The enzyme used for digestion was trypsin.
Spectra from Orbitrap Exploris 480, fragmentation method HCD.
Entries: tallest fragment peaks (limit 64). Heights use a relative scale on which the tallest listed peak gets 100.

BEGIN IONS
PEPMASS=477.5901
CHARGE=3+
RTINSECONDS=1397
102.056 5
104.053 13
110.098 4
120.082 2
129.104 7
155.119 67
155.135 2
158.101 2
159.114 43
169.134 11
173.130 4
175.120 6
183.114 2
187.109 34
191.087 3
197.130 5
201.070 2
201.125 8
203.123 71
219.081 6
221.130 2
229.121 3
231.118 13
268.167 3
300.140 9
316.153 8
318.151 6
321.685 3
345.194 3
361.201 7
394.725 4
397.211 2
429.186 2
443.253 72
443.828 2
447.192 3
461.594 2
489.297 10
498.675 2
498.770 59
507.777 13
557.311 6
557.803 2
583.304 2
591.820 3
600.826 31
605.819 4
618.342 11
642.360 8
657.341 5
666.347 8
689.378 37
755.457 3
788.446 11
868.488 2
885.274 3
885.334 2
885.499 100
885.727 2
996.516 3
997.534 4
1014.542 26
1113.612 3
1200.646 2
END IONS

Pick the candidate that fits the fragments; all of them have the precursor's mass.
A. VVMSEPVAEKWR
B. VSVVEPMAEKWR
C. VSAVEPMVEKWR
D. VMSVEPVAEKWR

Result: D, VMSVEPVAEKWR. Per candidate, the matched b and y ions number 13 for A, 8 for B, 7 for C and 19 for D.

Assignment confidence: 99%
Assignments:
* 102.056 = E immonium
* 104.053 = M immonium
* 159.114 = int. SV-CO
* 169.134 = int. PV-CO
* 175.120 = y1
* 187.109 = int. SV
* 191.087 = int. MS-CO
* 197.130 = int. PV
* 201.070 = int. MS-H2O
* 201.125 = int. VE-CO
* 203.123 = a2
* 219.081 = int. MS
* 229.121 = int. VE
* 231.118 = b2
* 268.167 = int. PVA
* 300.140 = b3-H2O
* 316.153 = int. SVE
* 318.151 = b3
* 345.194 = y5 2+
* 361.201 = y2
* 394.725 = y6 2+
* 397.211 = int. EPVA
* 443.253 = y7 2+
* 447.192 = int. MSVE
* 489.297 = y3
* 498.770 = y8-H2O 2+
* 507.777 = y8 2+
* 557.311 = y9 2+
* 591.820 = y10-H2O 2+
* 600.826 = y10 2+
* 618.342 = y4
* 657.341 = y11-H2O 2+
* 666.347 = y11 2+
* 689.378 = y5
* 788.446 = y6
* 885.499 = y7
* 1014.542 = y8
* 1113.612 = y9
* 1200.646 = y10